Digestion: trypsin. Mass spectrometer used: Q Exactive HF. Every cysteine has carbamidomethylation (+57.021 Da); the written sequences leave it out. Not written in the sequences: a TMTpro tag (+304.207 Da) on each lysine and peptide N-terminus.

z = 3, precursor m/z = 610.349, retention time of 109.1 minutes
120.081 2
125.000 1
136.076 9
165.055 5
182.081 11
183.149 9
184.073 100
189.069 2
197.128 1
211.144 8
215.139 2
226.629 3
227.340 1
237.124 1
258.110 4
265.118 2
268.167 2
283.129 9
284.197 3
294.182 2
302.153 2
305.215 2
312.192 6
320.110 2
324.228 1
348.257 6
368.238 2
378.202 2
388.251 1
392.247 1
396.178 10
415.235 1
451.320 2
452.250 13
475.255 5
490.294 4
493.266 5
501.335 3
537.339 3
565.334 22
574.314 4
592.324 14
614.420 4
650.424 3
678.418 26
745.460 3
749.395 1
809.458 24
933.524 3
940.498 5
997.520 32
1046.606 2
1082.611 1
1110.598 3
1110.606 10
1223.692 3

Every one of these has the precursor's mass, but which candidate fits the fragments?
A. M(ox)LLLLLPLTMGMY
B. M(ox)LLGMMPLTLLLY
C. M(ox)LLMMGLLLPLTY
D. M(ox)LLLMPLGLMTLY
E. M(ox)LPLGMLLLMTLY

Option C.

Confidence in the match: confident, 99%
Peak assignments:
Imm-Y	136.076
y1	182.081
int LP-CO	183.149
int MG	189.069
int LT-H2O	197.128
int LP	211.144
int LT	215.139
y2-H2O	265.118
y2	283.129
int GLL	284.197
int PLT-H2O	294.182
int MGL	302.153
tag ion	305.215
int PLT	312.192
int MMG	320.110
int LLP	324.228
y3-H2O	378.202
int MGLL	415.235
b1	452.250
y4-H2O	475.255
y4	493.266
b2-CH4SO	501.335
a2	537.339
b2	565.334
b3-CH4SO	614.420
a3	650.424
b3	678.418
b4-CH4SO	745.460
b4	809.458
b6-CH4SO	933.524
b5	940.498
b6	997.520
b7-CH4SO	1046.606
a7	1082.611
b7	1110.606
b8	1223.692